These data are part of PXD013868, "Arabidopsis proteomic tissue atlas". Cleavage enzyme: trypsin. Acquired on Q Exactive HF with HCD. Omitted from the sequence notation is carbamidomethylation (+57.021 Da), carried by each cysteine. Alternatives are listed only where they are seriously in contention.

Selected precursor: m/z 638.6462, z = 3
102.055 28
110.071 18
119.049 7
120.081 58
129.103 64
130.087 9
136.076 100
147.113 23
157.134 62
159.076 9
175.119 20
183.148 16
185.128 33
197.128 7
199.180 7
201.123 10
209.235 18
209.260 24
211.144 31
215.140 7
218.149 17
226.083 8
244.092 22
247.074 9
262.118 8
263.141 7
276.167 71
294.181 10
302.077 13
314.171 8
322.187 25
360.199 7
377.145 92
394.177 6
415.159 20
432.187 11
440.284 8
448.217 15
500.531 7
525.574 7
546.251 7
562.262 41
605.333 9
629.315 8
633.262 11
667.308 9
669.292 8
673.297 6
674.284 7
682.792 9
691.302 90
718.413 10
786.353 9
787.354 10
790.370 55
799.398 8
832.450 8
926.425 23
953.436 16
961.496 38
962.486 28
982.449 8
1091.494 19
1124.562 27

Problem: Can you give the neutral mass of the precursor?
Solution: 1912.917 Da; that is (m/z − 1.00728) times 3.

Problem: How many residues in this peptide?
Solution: 16 amino acid residues.

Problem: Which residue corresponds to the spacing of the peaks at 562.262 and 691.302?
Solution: Between the peaks lies a gap of 129.040, matching glutamate (E), for which the residue mass is 129.043.

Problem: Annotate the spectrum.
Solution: imm E at 102.06, imm F at 120.08, imm Y at 136.08, y1 at 175.12, int(IS) at 201.12, int(NE-H2O) at 226.08, int(NE) at 244.09, int(YV) at 263.14, y2 at 276.17, y4 at 448.22, y5 at 562.26, b5 at 605.33, y6-H2O at 673.30, y6-NH3 at 674.28, y6 at 691.30, b6 at 718.41, y7 at 790.37, b7 at 832.45, y8 at 953.44, b8 at 961.50, b9 at 1124.56

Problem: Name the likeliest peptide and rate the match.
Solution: KISEFLNEYVENGDTR [very high, 99%]

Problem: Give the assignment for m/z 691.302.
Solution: What appears at m/z 691.302 is y6, namely the last 6 residues (ENGDTR), charge 1+.

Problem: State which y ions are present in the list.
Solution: y1, y2, y4, y5, y6, y7 and y8.